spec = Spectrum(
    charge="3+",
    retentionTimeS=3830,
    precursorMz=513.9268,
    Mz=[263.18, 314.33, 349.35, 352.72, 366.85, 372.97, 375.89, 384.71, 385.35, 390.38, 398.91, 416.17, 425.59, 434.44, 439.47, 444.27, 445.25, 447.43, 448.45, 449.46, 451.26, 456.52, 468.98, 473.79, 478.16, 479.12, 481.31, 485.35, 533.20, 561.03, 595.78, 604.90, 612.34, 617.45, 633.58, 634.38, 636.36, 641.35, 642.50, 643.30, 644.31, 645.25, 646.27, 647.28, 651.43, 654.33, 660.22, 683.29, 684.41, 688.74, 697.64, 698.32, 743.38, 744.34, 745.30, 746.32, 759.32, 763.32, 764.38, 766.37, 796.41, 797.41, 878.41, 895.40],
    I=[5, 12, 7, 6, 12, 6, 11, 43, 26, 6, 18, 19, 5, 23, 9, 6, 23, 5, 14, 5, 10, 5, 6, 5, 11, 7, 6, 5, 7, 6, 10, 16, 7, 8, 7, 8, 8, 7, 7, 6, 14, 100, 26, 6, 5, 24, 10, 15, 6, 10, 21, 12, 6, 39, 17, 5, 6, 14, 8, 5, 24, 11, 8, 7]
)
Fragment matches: 398.91 = b7++; 439.47 = b8-H2O++; 445.25 = y3+; 448.45 = b8++; 604.90 = b11-H2O++; 645.25 = y5+; 646.27 = y5+ 13C; 683.29 = b6+; 684.41 = b6+ 13C; 744.34 = y6+; 745.30 = y6+ 13C; 796.41 = b7+; 797.41 = b7+ 13C; 895.40 = b8+
Proposed sequence: VK(+8)EGM(ox)NIVEAMER(+10)
Confidence: weak
Also possible: none in contention

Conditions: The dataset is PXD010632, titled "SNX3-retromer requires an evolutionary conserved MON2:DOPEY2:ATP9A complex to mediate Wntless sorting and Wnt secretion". The sample originates from Homo sapiens. SILAC-labelled (light/medium/heavy) RPE-1 cells lysed in NP40 buffer; GFP nanotrap immunoisolation; pooled beads eluted in LDS buffer; SDS-PAGE separation; LC-MS/MS on LTQ Orbitrap Velos. Sample conditions: strain: RPE-1; material: cell lysate; extract: GFP nanotrap immunoprecipitation; silac channels: GFP (light), GFP-SNX3 (medium), GFP-SNX12 (heavy). Proteins were cut into peptides with trypsin. The spectra come from LTQ Orbitrap Velos, and fragmentation was by CID. Expect fragment mass errors of up to 0.5 m/z.